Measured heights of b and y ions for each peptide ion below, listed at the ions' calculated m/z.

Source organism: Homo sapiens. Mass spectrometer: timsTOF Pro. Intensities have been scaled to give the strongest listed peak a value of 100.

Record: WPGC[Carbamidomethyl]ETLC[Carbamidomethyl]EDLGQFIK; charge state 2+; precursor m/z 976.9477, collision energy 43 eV
341.161 42 b3
407.265 46 y3
501.191 35 b4
592.345 70 y5
630.234 35 b5
705.429 100 y6
731.282 34 b6
820.456 24 y7
844.366 20 b7
949.499 25 y8
1004.396 21 b8
1109.530 40 y9
1222.614 6 y10
1248.466 42 b10
1323.661 25 y11
1361.550 6 b11

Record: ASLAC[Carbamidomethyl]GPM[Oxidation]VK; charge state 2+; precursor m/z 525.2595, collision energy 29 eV
246.181 44 y2
272.160 5 b3
343.198 22 b4
490.269 27 y4
547.291 26 y5
707.321 84 y6
778.359 100 y7
891.443 24 y8
978.475 11 y9

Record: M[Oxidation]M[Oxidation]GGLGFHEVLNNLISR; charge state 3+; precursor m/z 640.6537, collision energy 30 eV
262.151 21 y2
295.078 24 b2
375.235 42 y3
409.121 18 b4
432.181 40 b8++
488.319 14 y4
496.702 39 b9++
522.205 19 b5
546.236 28 b10++
597.833 34 y10++
602.362 32 y5
602.778 35 b11++
659.800 21 b12++
671.367 23 y11++
699.878 31 y12++
716.405 100 y6
726.295 18 b7
756.420 11 y13++
773.363 37 b14++
784.931 29 y14++
813.442 36 y15++
829.489 46 y7
863.354 24 b8
886.959 22 y16++
928.557 32 y8
992.396 10 b9
1057.600 17 y9

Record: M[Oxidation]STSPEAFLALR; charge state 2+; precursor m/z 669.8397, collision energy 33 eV
235.075 46 b2
288.203 29 y2
336.122 18 b3
359.240 53 y3
423.154 41 b4
472.324 30 y4
619.393 35 y5
649.250 10 b6
690.430 53 y6
720.287 28 b7
819.472 35 y7
916.525 100 y8
1003.557 51 y9
1104.605 23 y10
1191.637 11 y11

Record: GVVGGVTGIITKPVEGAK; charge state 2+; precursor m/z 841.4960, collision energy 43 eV
256.166 42 b3
275.171 100 y3
313.187 34 b4
370.208 36 b5
404.214 69 y4
469.277 42 b6
503.282 13 y5
570.325 33 b7
600.335 98 y6
627.346 27 b8
728.430 67 y7
740.430 63 b9
829.478 60 y8
853.514 27 b10
942.562 41 y9
954.562 21 b11
1055.646 22 y10
1082.657 14 b12
1112.667 60 y11
1213.715 51 y12
1278.778 24 b14
1312.783 15 y13
1369.805 33 y14
1407.821 20 b15
1426.826 53 y15

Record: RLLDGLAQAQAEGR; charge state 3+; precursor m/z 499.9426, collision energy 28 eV
232.140 18 y2
270.192 10 b2
316.162 16 y6++
361.183 27 y3
370.227 21 b7++
383.277 18 b3
432.220 43 y4
469.775 24 b9++
498.303 34 b4
555.325 100 b5
560.279 37 y5
631.316 43 y6
668.409 24 b6
739.446 46 b7
759.374 40 y7
830.411 21 y8
867.505 8 b8
938.542 4 b9

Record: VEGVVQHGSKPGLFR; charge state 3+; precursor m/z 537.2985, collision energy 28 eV
229.118 18 b2
322.187 31 y2
385.208 38 b4
402.740 30 y7++
431.251 40 y8++
492.293 50 y4
499.780 100 y9++
563.809 48 y10++
589.346 68 y5
613.344 50 y11++
662.878 41 y12++
691.389 99 y13++
717.441 18 y6
749.394 39 b7
755.910 54 y14++
804.473 41 y7
861.494 27 y8
998.553 32 y9
1126.612 15 y10

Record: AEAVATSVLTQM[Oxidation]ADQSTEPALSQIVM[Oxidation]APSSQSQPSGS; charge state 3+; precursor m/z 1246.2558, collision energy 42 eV
347.156 100 y4
371.193 13 b4
442.230 30 b5
562.247 26 y6
630.309 60 b7
729.378 32 b8
777.337 61 y8
842.462 74 b9
961.422 17 y10
1032.459 81 y11
1278.563 45 y13
1404.667 18 b14

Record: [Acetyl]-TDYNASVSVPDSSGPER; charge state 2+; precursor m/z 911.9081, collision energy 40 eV
259.092 24 b2
401.214 5 y3
422.156 24 b3
458.236 29 y4
536.199 41 b4
545.268 24 y5
607.236 38 b5
632.300 52 y6
694.268 19 b6
747.327 30 y7
793.336 18 b7
844.380 100 y8
880.368 10 b8
943.448 23 y9
1030.480 83 y10
1129.548 16 y11
1216.580 10 y12
1287.618 21 y13
1401.660 16 y14

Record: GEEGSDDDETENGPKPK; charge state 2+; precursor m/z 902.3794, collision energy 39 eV
244.166 100 y2
316.114 42 b3
460.167 49 b5
469.313 37 y4
526.335 52 y5
640.378 46 y6
690.221 43 b7
805.248 39 b8
870.468 83 y8
934.291 64 b9
999.511 34 y9
1114.537 37 y10
1229.564 9 y11
1344.591 24 y12
1560.593 9 b15